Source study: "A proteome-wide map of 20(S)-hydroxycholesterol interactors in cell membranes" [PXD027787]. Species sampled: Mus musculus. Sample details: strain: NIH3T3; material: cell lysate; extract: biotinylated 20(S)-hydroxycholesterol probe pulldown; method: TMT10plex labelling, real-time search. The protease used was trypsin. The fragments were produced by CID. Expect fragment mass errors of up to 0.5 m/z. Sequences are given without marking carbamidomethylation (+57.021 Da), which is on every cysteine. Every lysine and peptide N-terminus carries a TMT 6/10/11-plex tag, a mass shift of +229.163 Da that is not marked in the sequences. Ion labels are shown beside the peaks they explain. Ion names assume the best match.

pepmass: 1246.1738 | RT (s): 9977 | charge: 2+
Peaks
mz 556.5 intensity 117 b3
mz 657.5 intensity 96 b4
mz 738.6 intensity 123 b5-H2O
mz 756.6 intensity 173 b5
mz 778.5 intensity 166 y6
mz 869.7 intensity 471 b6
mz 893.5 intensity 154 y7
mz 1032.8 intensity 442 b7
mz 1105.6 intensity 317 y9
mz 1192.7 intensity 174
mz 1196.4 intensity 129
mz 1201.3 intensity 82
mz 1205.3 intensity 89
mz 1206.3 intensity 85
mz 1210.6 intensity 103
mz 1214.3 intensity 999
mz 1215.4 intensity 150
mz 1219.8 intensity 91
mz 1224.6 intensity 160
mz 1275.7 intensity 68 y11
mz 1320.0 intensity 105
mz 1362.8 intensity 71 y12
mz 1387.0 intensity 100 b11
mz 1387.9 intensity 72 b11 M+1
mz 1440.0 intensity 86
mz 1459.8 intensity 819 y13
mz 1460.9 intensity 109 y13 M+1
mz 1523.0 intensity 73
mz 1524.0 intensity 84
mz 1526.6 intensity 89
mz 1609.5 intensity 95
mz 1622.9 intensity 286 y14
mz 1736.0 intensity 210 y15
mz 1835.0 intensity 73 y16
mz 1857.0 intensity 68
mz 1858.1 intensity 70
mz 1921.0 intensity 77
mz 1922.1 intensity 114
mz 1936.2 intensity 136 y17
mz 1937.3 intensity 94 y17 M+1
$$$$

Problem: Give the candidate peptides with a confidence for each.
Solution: NLVTVLYPSGIPDDQLQAYR (confident)

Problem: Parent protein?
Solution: Ufm1-specific protease 2 (Ufsp2, Q99K23), residues 200 to 219.

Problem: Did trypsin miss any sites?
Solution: None present.

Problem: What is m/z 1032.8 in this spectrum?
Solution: m/z 1032.8 = b7; the first 7 residues (NLVTVLY), charge 1+.

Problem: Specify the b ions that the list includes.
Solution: b3, b4, b5, b6, b7 and b11.